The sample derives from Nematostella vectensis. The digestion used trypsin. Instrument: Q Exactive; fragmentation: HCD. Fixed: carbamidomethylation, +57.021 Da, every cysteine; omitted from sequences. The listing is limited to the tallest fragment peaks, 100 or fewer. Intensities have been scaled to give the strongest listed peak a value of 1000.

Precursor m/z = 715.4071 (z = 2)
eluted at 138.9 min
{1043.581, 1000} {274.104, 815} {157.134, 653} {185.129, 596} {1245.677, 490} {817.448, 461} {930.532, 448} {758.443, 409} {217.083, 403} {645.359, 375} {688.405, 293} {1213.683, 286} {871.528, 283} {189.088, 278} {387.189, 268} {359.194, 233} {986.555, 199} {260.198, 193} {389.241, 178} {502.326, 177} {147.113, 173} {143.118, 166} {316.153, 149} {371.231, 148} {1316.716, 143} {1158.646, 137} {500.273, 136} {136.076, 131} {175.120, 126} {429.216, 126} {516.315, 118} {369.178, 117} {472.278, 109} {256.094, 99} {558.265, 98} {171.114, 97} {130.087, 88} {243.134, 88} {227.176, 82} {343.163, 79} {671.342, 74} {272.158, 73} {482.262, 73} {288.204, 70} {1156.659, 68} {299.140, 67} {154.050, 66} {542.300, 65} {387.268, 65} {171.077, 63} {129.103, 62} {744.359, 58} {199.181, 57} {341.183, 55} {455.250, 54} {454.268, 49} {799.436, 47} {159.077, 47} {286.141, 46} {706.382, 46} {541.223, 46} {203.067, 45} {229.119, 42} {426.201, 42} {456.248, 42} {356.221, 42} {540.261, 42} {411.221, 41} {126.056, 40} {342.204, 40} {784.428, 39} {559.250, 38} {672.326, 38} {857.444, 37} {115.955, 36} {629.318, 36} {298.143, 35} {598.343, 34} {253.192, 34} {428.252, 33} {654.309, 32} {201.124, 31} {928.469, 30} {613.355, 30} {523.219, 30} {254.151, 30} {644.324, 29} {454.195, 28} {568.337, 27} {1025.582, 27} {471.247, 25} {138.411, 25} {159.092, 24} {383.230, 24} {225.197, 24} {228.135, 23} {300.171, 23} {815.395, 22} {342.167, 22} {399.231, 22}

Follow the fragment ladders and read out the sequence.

Neutral mass 1428.800 Da (precursor m/z 715.4071, 2+).

From the C-terminus, the y series, with water plus one proton (19.018) as its origin:
y1 147.113: +128.095 = K
y2 260.198: +113.085 = L/I
y3 389.241: +129.043 = E
y4 502.326: +113.085 = L/I
y5 688.405: +186.079 = W
y6 817.448: +129.043 = E
y7 930.532: +113.084 = L/I
y9 1158.646: +228.114 = perhaps D + L/I, or E + V (order unknown)
y10 1245.677: +87.031 = S
y11 1316.716: +71.039 = A
Spacing between the final y ion and MH+: 113.09 = L/I

We read the b series from the N-terminus, starting from a proton (1.007):
b2 185.129: +184.122 = perhaps A + L/I (order unknown)
b3 272.158: +87.029 = S
b4 387.189: +115.031 = D
b5 500.273: +113.084 = L/I
b6 613.355: +113.082 = L/I

The peptide in the match is LASDLLEWIEIK, at 1428.786 Da by calculation. The mass differences alone cannot distinguish L from I.

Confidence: almost certain, 99%
Fragment matches:
mz,ion
129.10,y_1-H2O
130.09,y_1-NH3
147.11,y_1
157.13,a_2
159.09,immonium W
185.13,b_2
254.15,b_3-H2O
256.09,ASD-H2O internal
260.20,y_2
272.16,b_3
274.10,ASD internal
298.14,SDL-H2O internal
316.15,SDL internal
342.20,DLL internal
356.22,LLE internal
359.19,a_4
369.18,b_4-H2O
371.23,y_3-H2O
387.19,b_4
389.24,y_3
429.22,LEW internal
471.25,DLLE internal
472.28,a_5
482.26,b_5-H2O
500.27,b_5
502.33,y_4
542.30,LLEW internal
613.36,b_6
688.41,y_5
799.44,y_6-H2O
817.45,y_6
930.53,y_7
1158.65,y_9
1245.68,y_10
1316.72,y_11